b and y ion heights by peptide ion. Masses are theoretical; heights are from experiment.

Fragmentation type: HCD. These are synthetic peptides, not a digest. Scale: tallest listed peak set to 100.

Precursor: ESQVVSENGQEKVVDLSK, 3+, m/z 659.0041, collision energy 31
1432.728	1 <y13>
1216.653	5 <y11>
1102.610	4 <y10>
917.530	5 <y8>
879.965	4 <y16++>
871.434	5 <b16++>
815.936	28 <y15++>
788.488	5 <y7>
766.402	68 <y14++>
716.868	100 <y13++>
673.352	11 <y12++>
660.393	4 <y6>
608.830	20 <y11++>
561.324	7 <y5>
551.809	5 <y10++>
462.256	12 <y4>
444.209	9 <b4>
347.229	19 <y3>
345.140	15 <b3>
234.145	20 <y2>
217.082	6 <b2>
147.113	10 <y1>

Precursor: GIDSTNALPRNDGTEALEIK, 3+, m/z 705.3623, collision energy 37
1455.780	6 <y13>
1342.696	15 <y12>
1139.580	10 <b11>
1089.542	3 <y10>
975.499	2 <y9>
972.487	39 <y18++>
914.974	17 <y17++>
871.458	13 <y16++>
860.472	12 <y8>
820.934	26 <y15++>
763.912	20 <y14++>
728.394	20 <y13++>
702.403	5 <y6>
671.852	56 <y12++>
659.299	4 <b7>
573.361	17 <y5>
502.324	15 <y4>
389.239	24 <y3>
373.172	4 <b4>
286.140	34 <b3>
260.197	100 <y2>
171.113	67 <b2>
147.113	81 <y1>

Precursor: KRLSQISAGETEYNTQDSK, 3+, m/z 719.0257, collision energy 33
1429.608	3 <y13>
1342.576	7 <y12>
1300.686	6 <b12>
1271.539	18 <y11>
1214.517	5 <y10>
1085.475	41 <y9>
1070.595	28 <b10>
984.427	42 <y8>
941.553	26 <b9>
884.531	27 <b8>
855.384	100 <y7>
813.494	20 <b7>
789.400	5 <b14++>
732.378	5 <b13++>
726.462	36 <b6>
692.321	69 <y6>
650.846	19 <b12++>
613.378	53 <b5>
586.325	14 <b11++>
578.278	47 <y5>
543.241	5 <y9++>
535.801	34 <b10++>
485.319	8 <b4>
477.230	23 <y4>
471.280	14 <b9++>
442.769	17 <b8++>
407.251	23 <b7++>
363.735	9 <b6++>
349.172	36 <y3>
307.193	7 <b5++>
285.203	5 <b2>
234.145	51 <y2>
147.113	15 <y1>

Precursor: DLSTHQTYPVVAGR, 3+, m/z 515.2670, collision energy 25
1142.548	3 <b10>
990.537	2 <y9>
946.427	22 <b8>
862.478	2 <y8>
783.363	28 <b7>
761.430	3 <y7>
682.315	4 <b6>
658.341	31 <y12++>
614.825	2 <y11++>
598.367	100 <y6>
564.301	6 <y10++>
554.257	2 <b5>
522.243	6 <b9++>
501.314	16 <y5>
473.717	7 <b8++>
402.246	40 <y4>
392.185	7 <b7++>
381.219	3 <y7++>
316.150	1 <b3>
303.178	11 <y3>
299.687	59 <y6++>
232.140	3 <y2>
229.118	10 <b2>
201.627	2 <y4++>
175.119	1 <y1>

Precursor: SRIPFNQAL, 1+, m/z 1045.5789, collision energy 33
958.547	5 <y8>
914.484	15 <b8>
843.447	15 <b7>
802.446	18 <y7>
715.389	16 <b6>
689.362	100 <y6>
601.346	7 <b5>
445.241	9 <y4>
357.224	35 <b3>
244.140	45 <b2>

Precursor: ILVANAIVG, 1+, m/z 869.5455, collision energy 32
794.513	3 <b8>
695.445	14 <b7>
582.361	100 <b6>
511.324	22 <b5>
397.281	20 <b4>
326.244	33 <b3>
288.192	2 <y3>
227.175	50 <b2>
175.108	2 <y2>

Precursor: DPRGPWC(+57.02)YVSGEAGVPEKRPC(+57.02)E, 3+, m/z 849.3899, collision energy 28
1328.626	3 <y12>
1142.562	7 <y10>
1071.525	13 <y9>
1032.436	3 <b8>
1014.504	7 <y8>
915.435	100 <y7>
818.383	3 <y6>
766.833	10 <b14++>
738.322	3 <b13++>
708.333	7 <y13++>
702.804	7 <b12++>
689.340	10 <y5>
571.785	13 <y10++>
566.256	7 <b9++>
561.245	3 <y4>
536.266	7 <y9++>
516.721	10 <b8++>
458.221	60 <y7++>
405.144	3 <y3>

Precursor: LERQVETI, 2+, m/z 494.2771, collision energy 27
874.463	7 <y7>
856.452	49 <b7>
755.405	100 <b6>
745.420	8 <y6>
626.362	34 <b5>
527.294	7 <b4>
428.730	18 <b7++>
399.235	5 <b3>
378.206	14 <b6++>
362.192	2 <y3>
313.685	4 <b5++>
264.150	1 <b4++>
243.134	6 <b2>
233.150	56 <y2>
132.102	33 <y1>

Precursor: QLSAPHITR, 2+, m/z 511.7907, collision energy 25
894.516	5 <y8>
781.432	100 <y7>
694.399	15 <y6>
623.362	81 <y5>
526.310	7 <y4>
447.761	7 <y8++>
400.219	4 <b4>
391.219	12 <y7++>
389.251	10 <y3>
347.703	6 <y6++>
329.182	6 <b3>
312.185	38 <y5++>
276.167	13 <y2>
263.658	3 <y4++>
242.150	27 <b2>
175.119	5 <y1>

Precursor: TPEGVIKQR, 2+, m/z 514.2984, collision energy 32
926.542	8 <y8>
829.489	50 <y7>
700.446	64 <y6>
643.425	6 <y5>
544.357	36 <y4>
484.240	6 <b5>
463.775	100 <y8++>
431.272	19 <y3>
415.248	11 <y7++>
385.172	6 <b4>
350.727	8 <y6++>
328.150	6 <b3>
303.178	8 <y2>
199.108	22 <b2>
175.119	14 <y1>

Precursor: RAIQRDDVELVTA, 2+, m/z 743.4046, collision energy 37
1329.701	4 <y12>
698.881	8 <b12++>
648.357	27 <b11++>
598.823	41 <b10++>
542.281	94 <b9++>
477.759	9 <b8++>
428.225	100 <b7++>
370.712	32 <b6++>
341.230	7 <b3>
290.171	3 <y3>
191.103	23 <y2>

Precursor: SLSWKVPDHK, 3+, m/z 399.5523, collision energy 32
723.415	36 <y6>
701.398	2 <b6>
595.320	42 <y5>
498.767	12 <y8++>
496.251	100 <y4>
455.251	5 <y7++>
399.199	13 <y3>
362.211	5 <y6++>
288.155	6 <b3>
284.172	88 <y2>
248.629	5 <y4++>
201.123	34 <b2>
147.113	15 <y1>